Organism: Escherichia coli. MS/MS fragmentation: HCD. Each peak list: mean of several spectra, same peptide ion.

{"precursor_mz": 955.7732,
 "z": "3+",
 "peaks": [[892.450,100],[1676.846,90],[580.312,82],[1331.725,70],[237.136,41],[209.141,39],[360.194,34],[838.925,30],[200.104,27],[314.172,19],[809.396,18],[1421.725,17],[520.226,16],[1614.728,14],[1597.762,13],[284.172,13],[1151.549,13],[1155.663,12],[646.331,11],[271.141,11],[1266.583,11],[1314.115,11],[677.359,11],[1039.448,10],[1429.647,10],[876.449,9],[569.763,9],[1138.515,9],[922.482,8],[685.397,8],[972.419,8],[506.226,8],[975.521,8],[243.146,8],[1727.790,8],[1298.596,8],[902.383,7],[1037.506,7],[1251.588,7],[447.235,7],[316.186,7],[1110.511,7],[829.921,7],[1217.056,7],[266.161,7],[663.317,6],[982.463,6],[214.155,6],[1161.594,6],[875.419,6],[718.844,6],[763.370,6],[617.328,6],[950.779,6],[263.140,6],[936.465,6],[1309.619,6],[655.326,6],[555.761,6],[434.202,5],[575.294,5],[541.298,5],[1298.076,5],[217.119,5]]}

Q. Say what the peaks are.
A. 284.172 (y2 +HK), 447.235 (y3 +Y), 575.294 (y4 +Q), 646.331 (y5 +A), 809.396 (y6 +Y), 922.482 (y7 +I), 1037.506 (y8 +D), 1151.549 (y9 +N), 1266.583 (y10 +D), 1429.647 (y11 +Y), 1614.728 (y13 +GQ), 1727.790 (y14 +L), 982.463 (y16++ +HV), 1298.076 (y21++), 200.104 (b3 +GAA), 271.141 (b4 +A), 434.202 (b5 +Y), 902.383 (b9), 1039.448 (b10 +H), 520.226 (b10++), 1138.515 (b11 +V), 569.763 (b11++), 1251.588 (b12 +L), 718.844 (b14++ +GQ), 972.419 (b18++), 1110.511 (b20++ +IY), 266.161 (y2-H2O), 243.146 (a4), 506.226 (internal NDIY), 1298.596 (y21++ iso1)

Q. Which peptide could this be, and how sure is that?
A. GAAAYMEHAHVLGQYDNDIYAQYHK
Reliability: 99%
Close rivals: none close

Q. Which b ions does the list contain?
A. b3, b4, b5, b9, b10, b11, b12, b14, b18 and b20.

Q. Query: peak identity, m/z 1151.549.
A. mz=1151.549; ion=y9; description=the last 9 residues (NDIYAQYHK), charge 1+